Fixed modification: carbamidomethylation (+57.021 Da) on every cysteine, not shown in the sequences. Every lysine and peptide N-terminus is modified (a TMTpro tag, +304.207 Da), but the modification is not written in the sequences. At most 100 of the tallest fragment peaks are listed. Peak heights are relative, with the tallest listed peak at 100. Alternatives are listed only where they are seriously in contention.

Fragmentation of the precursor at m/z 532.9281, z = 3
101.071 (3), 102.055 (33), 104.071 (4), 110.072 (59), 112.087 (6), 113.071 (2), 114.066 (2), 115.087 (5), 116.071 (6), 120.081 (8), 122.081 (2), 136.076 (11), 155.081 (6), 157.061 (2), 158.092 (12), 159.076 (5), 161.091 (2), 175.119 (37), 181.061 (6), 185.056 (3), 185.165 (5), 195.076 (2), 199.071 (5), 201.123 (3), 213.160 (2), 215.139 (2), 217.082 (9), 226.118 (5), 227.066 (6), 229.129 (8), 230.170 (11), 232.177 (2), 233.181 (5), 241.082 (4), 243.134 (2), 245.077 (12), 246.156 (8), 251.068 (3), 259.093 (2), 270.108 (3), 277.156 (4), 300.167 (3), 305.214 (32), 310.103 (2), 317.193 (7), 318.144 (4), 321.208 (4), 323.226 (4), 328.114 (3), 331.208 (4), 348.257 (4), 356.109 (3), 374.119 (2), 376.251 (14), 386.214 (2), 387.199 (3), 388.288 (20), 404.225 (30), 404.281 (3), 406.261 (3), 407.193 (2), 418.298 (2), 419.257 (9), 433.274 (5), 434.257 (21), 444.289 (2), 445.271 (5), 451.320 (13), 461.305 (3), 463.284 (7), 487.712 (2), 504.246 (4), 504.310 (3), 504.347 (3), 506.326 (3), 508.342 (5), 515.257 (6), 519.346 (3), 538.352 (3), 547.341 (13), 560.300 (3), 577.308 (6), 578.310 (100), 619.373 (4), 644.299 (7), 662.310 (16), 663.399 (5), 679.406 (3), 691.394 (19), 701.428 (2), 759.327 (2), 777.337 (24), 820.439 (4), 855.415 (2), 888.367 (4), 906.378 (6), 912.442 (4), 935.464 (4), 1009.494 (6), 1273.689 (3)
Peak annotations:
y1 +R 175.119
y2 +A 246.156
y3 +A 317.193
y4 +S 404.225
y6 +EE 662.310
y7 +D 777.337
y8 +E 906.378
b1 +A 376.251
b2 +S 463.284
b3 +D 578.310
b4 +L 691.394
b5 +E 820.439
b6 +D 935.464
y1-NH3 158.092
y2-NH3 229.129
y3-NH3 300.167
y4-H2O 386.214
y4-NH3 387.199
y5-H2O 515.257
y6-H2O 644.299
y7-H2O 759.327
y8-H2O 888.367
b2-H2O 445.271
b3-H2O 560.300
a1 348.257
a4 663.399
int. SA 159.076
int. ES-H2O 199.071
int. LE-CO 215.139
int. ES 217.082
int. ED-H2O 227.066
int. EE-H2O 241.082
int. LE 243.134
int. ED 245.077
int. EE 259.093
int. EDE-H2O 356.109
int. EDE 374.119
E immonium 102.055
R-NH3 immonium 112.087
whole tag 305.214
Best hit: ASDLEDEESAAR
Certainty: 99%
Mods: only the fixed ones; Formula: C58[13C]7H106N16[15N]2O28; Share of listed intensity explained: 58%; Observed mass: 1595.762 Da; Order taken from the database: none

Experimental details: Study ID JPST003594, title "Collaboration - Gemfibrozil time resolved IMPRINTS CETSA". The sample is from Homo sapiens. The proteins underwent trypsin digestion. Instrument: Q Exactive (fragmentation by HCD).